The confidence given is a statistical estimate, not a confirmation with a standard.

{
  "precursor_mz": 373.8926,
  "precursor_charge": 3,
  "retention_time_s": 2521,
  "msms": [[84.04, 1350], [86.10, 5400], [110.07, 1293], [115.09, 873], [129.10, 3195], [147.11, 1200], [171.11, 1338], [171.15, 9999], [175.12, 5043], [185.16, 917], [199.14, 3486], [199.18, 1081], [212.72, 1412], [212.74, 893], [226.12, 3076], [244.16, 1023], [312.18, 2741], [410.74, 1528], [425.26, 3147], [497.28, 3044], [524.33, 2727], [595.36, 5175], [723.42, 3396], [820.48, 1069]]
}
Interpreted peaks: 175.12 [y1 +R], 312.18 [y2 +H], 425.26 [y3 +L], 524.33 [y4 +V], 595.36 [y5 +A], 723.42 [y6 +Q], 820.48 [y7 +P], 410.74 [y7²⁺], 199.14 [b2 +VV], 171.15 [a2], 171.11 [int. AV], 226.12 [int. PQ], 84.04 [immonium Q-NH3], 86.10 [immonium L/I], 110.07 [immonium H]
ID: VVTPQAVLHR
Confidence: high
Next best: -
Modified residues: none | Theoretical neutral mass: 1118.6560 Da | Share of listed intensity explained: 79% | Bond coverage: 8 of 9 | Observed mass: 1118.656 Da | Order not shown by the fragments: none

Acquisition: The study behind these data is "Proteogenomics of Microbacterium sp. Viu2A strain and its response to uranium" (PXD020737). Sampled organism(s): Microbacterium sp. Recorded for this sample: strain: Viu2A. The proteins underwent trypsin digestion. Instrument | Q Exactive HF.